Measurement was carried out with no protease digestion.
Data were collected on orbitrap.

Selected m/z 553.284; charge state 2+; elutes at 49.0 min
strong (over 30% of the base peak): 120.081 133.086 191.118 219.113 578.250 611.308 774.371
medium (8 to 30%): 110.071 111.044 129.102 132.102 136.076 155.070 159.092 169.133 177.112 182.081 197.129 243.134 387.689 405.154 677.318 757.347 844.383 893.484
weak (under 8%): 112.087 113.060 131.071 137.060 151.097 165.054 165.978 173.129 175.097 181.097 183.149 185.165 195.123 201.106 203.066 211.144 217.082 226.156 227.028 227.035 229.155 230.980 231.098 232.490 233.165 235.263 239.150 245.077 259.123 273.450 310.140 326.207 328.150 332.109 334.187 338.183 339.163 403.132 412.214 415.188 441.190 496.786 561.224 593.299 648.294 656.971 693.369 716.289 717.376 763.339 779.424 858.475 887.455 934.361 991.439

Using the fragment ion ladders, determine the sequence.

The neutral mass calculated from the precursor m/z 553.284 and charge 2+ is 1104.553 Da.

Stepping through the y ions from the C-terminus, beginning from water plus a proton (19.018):
y1 182.081: +163.063 = Y
y2 338.183: +156.102 = R
y3 441.190: +103.007 = C
y4 578.250: +137.060 = H
y5 677.318: +99.068 = V
y6 774.371: +97.053 = P
y7 887.455: +113.084 = L/I
How far from the last y ion to MH+? 218.11 = a mass that would fit A + F

Result: <gap 218.11>LPVHCRY, incomplete where a mass is shown. Mass does not tell L from I, so L stands for either.

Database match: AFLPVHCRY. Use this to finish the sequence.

AF weighs 218.106, for the gap of 218.11.
The whole peptide comes to 1104.554 Da, against 1104.553 measured.

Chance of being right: 99%
Peak labels: {"110.071": "imm(H)", "112.087": "imm(R-NH3)", "120.081": "imm(F)", "136.076": "imm(Y)", "169.133": "internal PV-CO", "182.081": "y1+", "183.149": "internal LP-CO", "191.118": "a2+", "197.129": "internal PV", "211.144": "internal LP", "219.113": "b2+", "334.187": "internal PVH", "338.183": "y2+", "339.163": "y5++", "387.689": "y6++", "441.190": "y3+", "561.224": "y4-NH3+", "578.250": "y4+", "593.299": "internal PVHCR", "677.318": "y5+", "757.347": "y6-NH3+", "774.371": "y6+", "887.455": "y7+"}